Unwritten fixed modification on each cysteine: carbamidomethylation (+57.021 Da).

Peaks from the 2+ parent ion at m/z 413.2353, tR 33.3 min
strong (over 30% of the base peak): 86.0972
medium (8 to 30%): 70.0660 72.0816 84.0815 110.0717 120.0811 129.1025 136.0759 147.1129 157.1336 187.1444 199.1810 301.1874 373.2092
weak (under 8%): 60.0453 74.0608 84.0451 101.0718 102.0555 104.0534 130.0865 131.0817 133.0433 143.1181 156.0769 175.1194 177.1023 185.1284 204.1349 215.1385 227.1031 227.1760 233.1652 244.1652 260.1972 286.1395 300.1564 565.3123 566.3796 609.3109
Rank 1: LFAYVGR (possible, 40%)
Precursor neutral mass: 824.456 Da
Explained peaks:
ion	m/z
y1	175.1194
y5	565.3123
a2	233.1652
Imm-V	72.0816
Imm-L/I	86.0972
Imm-F	120.0811
Imm-Y	136.0759

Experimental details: Digestion was done with trypsin. Fragment ions were generated by HCD.